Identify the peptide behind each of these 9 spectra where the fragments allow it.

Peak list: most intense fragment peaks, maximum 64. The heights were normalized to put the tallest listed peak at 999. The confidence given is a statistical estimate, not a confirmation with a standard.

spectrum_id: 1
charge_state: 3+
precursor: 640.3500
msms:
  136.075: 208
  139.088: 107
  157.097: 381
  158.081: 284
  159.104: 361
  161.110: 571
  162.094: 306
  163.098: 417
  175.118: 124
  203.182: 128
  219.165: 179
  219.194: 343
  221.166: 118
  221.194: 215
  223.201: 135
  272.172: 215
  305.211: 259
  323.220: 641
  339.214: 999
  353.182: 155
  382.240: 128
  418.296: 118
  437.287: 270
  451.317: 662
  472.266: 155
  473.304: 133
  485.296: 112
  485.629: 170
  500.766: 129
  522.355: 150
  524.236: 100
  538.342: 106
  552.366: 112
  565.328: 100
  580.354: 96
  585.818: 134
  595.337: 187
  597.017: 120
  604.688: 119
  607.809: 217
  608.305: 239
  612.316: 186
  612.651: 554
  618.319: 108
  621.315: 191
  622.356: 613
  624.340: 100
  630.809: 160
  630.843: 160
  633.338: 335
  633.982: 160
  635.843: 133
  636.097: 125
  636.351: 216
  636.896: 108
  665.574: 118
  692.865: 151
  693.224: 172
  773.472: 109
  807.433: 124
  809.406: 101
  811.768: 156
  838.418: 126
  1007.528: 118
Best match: (itraq8)-ALSTAYNDTPEK(itraq8) selected as M+1
Estimated confidence: long shot
Other possibilities: none in contention
Peak labels: imm(Y) = 136.08, cleaved tag = 305.21, y_3^2 = 339.21, y_1 = 451.32, y_2 = 580.35, y_8-H2O^2 = 612.32, y_8^2 = 621.32, y_6 = 1007.53

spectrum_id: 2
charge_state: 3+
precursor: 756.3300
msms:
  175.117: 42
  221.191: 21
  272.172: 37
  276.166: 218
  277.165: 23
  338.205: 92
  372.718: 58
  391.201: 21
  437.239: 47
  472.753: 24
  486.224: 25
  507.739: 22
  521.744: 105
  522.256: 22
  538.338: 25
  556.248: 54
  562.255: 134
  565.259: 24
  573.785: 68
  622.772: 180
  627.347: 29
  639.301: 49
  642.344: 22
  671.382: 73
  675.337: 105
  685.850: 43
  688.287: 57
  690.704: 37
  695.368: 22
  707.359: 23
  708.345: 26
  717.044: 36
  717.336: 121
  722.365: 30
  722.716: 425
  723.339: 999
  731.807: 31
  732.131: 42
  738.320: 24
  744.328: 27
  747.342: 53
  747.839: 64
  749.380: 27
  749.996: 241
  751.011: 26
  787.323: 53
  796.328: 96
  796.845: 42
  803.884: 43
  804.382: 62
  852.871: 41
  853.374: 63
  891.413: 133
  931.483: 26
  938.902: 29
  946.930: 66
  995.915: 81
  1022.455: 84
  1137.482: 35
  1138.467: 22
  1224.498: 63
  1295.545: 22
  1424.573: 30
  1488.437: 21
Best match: (itraq8)-RVDS(ph)EASDMSELGNDTR selected as M+1
Estimated confidence: near certain
Other possibilities: none in contention
Peak labels: y_1 = 175.12, y_2 = 276.17, b_3^2 = 338.21, b_4-H3PO4^2 = 372.72, b_5-H3PO4^2 = 437.24, b_6-H3PO4^2 = 472.75, b_5^2 = 486.22, b_6^2 = 521.74, b_7-H2O^2 = 556.25, y_5 = 562.26, b_7^2 = 565.26, b_8-H3PO4^2 = 573.79, b_8^2 = 622.77, b_9-H3PO4^2 = 639.30, y_6 = 675.34, b_9^2 = 688.29, parent-H3PO4^3 = 723.34, b_10^2 = 731.81, b_11-H3PO4^2 = 747.34, b_11-H3PO4^2 13C = 747.84, parent-H2O^3 = 750.00, b_11-H2O^2 = 787.32, b_11^2 = 796.33, b_12-H3PO4^2 = 803.88, y_7 = 804.38, b_12^2 = 852.87, b_12^2 13C = 853.37, y_8 = 891.41, b_15-H3PO4^2 = 946.93, b_15^2 = 995.92, y_9 = 1022.46, y_10 = 1137.48, y_11 = 1224.50, y_12 = 1295.55, y_13 = 1424.57

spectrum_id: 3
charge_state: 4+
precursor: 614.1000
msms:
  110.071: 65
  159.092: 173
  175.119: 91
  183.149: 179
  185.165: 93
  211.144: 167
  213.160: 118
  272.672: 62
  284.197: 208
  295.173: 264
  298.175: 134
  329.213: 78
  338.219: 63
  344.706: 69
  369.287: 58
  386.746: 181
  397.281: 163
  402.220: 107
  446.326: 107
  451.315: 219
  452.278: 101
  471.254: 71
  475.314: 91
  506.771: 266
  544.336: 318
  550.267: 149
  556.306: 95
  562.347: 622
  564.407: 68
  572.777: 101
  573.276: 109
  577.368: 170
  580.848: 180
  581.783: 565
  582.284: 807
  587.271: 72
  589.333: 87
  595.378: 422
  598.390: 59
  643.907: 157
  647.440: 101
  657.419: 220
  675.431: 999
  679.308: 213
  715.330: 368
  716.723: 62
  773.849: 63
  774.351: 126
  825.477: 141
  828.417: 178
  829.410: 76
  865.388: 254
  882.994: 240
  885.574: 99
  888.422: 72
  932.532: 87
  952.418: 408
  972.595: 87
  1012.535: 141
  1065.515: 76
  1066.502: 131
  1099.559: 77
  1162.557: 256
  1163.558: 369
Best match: (itraq8)-FHVDSFEPK(itraq8)LENILR selected as M+1
Estimated confidence: near certain
Other possibilities: none in contention
Peak labels: imm(H) = 110.07, y_1 = 175.12, b_2^2 = 295.17, b_3^2 = 344.71, b_4^2 = 402.22, b_1 = 452.28, b_2 = 589.33, y_7^2 = 595.38, y_8^2 = 643.91, y_11^2 = 825.48, y_12^2 = 882.99, y_13^2 = 932.53

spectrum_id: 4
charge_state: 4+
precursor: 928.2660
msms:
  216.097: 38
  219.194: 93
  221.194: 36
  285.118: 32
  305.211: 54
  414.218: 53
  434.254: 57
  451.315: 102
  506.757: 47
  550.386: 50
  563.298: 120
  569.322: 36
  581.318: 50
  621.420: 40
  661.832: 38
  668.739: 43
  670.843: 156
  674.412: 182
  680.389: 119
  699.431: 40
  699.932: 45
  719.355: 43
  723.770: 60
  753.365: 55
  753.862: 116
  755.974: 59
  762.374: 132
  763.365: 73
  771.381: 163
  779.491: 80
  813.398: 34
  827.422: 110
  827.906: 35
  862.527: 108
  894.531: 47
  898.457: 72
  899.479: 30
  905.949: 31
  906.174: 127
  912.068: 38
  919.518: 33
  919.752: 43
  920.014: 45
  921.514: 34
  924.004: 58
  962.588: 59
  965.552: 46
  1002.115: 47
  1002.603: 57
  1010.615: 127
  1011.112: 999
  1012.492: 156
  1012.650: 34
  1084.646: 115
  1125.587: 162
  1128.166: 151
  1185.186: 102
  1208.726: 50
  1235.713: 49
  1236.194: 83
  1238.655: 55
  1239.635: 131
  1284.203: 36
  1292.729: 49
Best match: (itraq8)-EFVM(ox)ANLNTNSFPTVNVIK(itraq8)ADGTAVK(itraq8) selected as M+1
Estimated confidence: near certain
Other possibilities: none in contention
Peak labels: internal NT = 216.10, cleaved tag = 305.21, b_1 = 434.25, y_1 = 451.32, y_2 = 550.39, b_2 = 581.32, y_3 = 621.42, y_14^3 = 674.41, b_3 = 680.39, y_8^2 = 699.43, y_8^2 13C = 699.93, y_9^2 = 755.97, y_5 = 779.49, b_4 = 827.42, y_11^2 = 862.53, y_6 = 894.53, b_5 = 898.46, y_12^2 = 912.07, y_13^2 = 962.59, y_7 = 965.55, y_14-H2O^2 = 1002.12, y_14-NH3^2 = 1002.60, y_14^2 = 1011.11, b_6 = 1012.49, y_15^2 = 1084.65, b_7 = 1125.59, y_16^2 = 1128.17, y_17^2 = 1185.19, y_18^2 = 1235.71, b_8 = 1239.64, y_19-NH3^2 = 1284.20, y_19^2 = 1292.73

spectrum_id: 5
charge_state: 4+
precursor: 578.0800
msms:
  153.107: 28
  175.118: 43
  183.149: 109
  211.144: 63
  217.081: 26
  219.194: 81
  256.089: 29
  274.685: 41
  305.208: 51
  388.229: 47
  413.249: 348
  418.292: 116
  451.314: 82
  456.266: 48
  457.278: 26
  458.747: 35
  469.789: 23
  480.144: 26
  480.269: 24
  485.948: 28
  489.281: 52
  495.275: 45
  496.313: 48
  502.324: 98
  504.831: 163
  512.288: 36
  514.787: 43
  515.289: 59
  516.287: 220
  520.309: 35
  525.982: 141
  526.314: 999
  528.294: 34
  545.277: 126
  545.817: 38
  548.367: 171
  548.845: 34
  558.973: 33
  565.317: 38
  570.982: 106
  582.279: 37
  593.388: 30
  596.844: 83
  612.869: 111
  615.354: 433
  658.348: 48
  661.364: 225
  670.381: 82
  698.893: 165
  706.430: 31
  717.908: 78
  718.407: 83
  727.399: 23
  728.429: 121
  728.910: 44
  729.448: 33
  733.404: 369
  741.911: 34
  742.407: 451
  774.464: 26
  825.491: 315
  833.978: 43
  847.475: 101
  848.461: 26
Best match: (itraq8)-IASK(itraq8)SEDGSPIVQNVR selected as M+1
Estimated confidence: near certain
Other possibilities: none in contention
Peak labels: y_1 = 175.12, internal PI-CO = 183.15, internal PI = 211.14, internal SE = 217.08, cleaved tag = 305.21, y_3 = 388.23, y_7^2 = 413.25, b_1 = 418.29, b_4-NH3^2 = 496.31, b_4^2 = 504.83, y_4 = 516.29, a_3 = 548.37, b_6^2 = 612.87, y_5 = 615.35, b_7-H2O^2 = 661.36, b_7^2 = 670.38, b_8^2 = 698.89, y_6 = 728.43, b_9-H2O^2 = 733.40, b_9^2 = 742.41, y_7 = 825.49, b_11^2 = 847.48

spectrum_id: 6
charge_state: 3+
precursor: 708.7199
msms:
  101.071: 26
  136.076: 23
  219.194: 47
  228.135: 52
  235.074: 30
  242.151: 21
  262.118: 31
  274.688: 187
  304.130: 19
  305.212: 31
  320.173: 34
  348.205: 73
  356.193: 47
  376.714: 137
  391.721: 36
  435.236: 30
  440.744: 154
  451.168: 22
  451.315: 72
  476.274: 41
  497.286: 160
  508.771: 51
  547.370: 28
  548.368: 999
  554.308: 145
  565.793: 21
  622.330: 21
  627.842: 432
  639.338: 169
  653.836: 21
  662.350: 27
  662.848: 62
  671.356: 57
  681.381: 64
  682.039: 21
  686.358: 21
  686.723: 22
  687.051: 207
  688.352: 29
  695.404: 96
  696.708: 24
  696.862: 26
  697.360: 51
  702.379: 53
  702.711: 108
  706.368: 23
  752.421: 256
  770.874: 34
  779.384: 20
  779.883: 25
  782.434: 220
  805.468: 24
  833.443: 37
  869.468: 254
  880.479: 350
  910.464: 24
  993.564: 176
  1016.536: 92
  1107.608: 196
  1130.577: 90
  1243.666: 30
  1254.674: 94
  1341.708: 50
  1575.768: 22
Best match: (itraq8)-GNYIQLNFSSM(ox)PK(itraq8) selected as M+1
Estimated confidence: near certain
Other possibilities: none in contention
Peak labels: imm(Q) = 101.07, imm(Y) = 136.08, internal LN = 228.14, internal SM(ox) = 235.07, internal IQ = 242.15, internal NF = 262.12, y_2^2 = 274.69, cleaved tag = 305.21, y_3^2 = 348.21, internal QLN = 356.19, y_4^2 = 391.72, y_5^2 = 435.24, y_1 = 451.32, b_2 = 476.27, y_6^2 = 508.77, y_2 = 548.37, y_7^2 = 565.79, y_8^2 = 622.33, b_3 = 639.34, y_9^2 = 686.36, parent-CH4SO^3 = 687.05, y_3 = 695.40, parent-H2O^3 = 702.38, parent-NH3^3 = 702.71, b_4 = 752.42, y_4 = 782.43, y_5-CH4SO = 805.47, y_5 = 869.47, b_5 = 880.48, b_6 = 993.56, y_6 = 1016.54, b_7 = 1107.61, y_7 = 1130.58, y_8 = 1243.67, b_8 = 1254.67, b_9 = 1341.71, b_11 = 1575.77

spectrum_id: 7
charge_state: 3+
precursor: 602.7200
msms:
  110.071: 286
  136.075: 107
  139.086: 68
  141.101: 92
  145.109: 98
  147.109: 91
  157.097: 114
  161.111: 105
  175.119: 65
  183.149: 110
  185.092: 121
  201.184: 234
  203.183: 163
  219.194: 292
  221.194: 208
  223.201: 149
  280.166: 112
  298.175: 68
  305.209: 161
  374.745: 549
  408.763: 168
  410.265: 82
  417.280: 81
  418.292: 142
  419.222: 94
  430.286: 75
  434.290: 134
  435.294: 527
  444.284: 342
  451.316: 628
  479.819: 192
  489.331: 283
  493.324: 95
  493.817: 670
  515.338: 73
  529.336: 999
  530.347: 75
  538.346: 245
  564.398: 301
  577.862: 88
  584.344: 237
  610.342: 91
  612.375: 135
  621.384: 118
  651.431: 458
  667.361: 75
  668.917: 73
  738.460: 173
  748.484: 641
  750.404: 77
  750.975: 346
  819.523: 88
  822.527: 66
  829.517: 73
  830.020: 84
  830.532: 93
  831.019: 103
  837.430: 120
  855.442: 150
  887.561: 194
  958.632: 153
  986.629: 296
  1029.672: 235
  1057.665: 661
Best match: (itraq8)-LRIEAVAPSLK(itraq8) selected as M+1
Estimated confidence: near certain
Other possibilities: none in contention
Peak labels: internal PS-CO = 157.10, internal PS = 185.09, internal PSL-H2O = 280.17, internal PSL = 298.18, cleaved tag = 305.21, y_4^2 = 374.75, b_4^2 = 408.76, y_5^2 = 410.27, b_1 = 418.29, y_1-NH3 = 434.29, b_5^2 = 444.28, y_1 = 451.32, b_6^2 = 493.82, b_7^2 = 529.34, y_2 = 564.40, b_8^2 = 577.86, b_9-H2O^2 = 612.38, b_9^2 = 621.38, y_3 = 651.43, b_10-H2O^2 = 668.92, y_4 = 748.48, y_5 = 819.52, b_5 = 887.56, a_6 = 958.63, b_6 = 986.63, a_7 = 1029.67, b_7 = 1057.67

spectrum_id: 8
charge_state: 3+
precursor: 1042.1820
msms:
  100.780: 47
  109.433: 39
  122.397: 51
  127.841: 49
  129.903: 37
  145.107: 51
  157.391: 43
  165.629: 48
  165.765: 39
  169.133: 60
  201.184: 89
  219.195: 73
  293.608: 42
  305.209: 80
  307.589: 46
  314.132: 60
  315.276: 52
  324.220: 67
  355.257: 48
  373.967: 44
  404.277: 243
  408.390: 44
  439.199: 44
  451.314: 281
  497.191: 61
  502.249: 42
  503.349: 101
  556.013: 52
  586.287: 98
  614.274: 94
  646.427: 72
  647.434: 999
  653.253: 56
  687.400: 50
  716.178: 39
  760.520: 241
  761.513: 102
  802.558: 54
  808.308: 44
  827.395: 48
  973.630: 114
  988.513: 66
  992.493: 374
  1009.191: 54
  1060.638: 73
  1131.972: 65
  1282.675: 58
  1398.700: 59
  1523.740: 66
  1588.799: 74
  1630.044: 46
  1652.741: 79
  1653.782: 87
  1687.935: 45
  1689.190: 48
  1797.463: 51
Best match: (itraq8)-VVS(ph)SGSLM(ox)ETN(deam)DEPSESGGVIPVK(itraq8) selected as M+1
Estimated confidence: long shot
Other possibilities: (itraq8)-VVSSGS(ph)LM(ox)ETNDEPSESGGVIPVK(itraq8) selected as M+2 (long shot); (itraq8)-VVSS(ph)GSLM(ox)ETNDEPSESGGVIPVK(itraq8) selected as M+2 (long shot); (itraq8)-VVS(ph)SGSLM(ox)ETNDEPSESGGVIPVK(itraq8) selected as M+2 (long shot)
Peak labels, taking the likeliest candidate: cleaved tag = 305.21, internal EPS = 314.13, y_3^2 = 324.22, b_1 = 404.28, y_1 = 451.31, b_2 = 503.35, y_3 = 647.43, y_11^2 = 687.40, y_4 = 760.52, y_7 = 973.63, parent-H3PO4^3 = 1009.19, b_13-H3PO4 = 1652.74

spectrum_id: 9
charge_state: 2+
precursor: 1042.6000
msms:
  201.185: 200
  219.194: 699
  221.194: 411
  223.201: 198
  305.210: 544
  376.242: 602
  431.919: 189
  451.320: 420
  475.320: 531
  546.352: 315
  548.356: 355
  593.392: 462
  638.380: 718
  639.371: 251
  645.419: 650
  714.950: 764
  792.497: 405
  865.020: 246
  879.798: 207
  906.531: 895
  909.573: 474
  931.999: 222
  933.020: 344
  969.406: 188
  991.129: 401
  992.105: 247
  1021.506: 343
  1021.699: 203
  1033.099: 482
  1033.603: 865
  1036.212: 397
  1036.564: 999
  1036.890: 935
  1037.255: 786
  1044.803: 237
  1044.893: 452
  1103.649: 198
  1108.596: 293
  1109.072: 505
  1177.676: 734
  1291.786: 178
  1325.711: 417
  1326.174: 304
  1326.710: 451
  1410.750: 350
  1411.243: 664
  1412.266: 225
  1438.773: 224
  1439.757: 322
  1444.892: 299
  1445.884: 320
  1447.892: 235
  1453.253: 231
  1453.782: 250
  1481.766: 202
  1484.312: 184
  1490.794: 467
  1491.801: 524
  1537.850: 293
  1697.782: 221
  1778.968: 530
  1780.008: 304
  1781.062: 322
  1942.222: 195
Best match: (itraq8)-AGLVFNPATSLDAAK(itraq8) selected as M+1
Estimated confidence: likely
Other possibilities: none in contention
Peak labels: cleaved tag = 305.21, y_1 = 451.32, b_3 = 546.35, y_3 = 593.39, b_4 = 645.42, b_5 = 792.50, b_6 = 906.53, parent-H2O^2 = 1033.10, parent-NH3^2 = 1033.60, y_9 = 1177.68, y_11 = 1438.77, b_12 = 1490.79, b_12 13C = 1491.80, y_12 = 1537.85

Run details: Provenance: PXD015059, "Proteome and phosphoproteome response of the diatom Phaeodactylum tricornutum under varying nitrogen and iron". The specimen is from Phaeodactylum tricornutum. Digestion was done with trypsin. Measurements were performed with LTQ Orbitrap Velos as the instrument.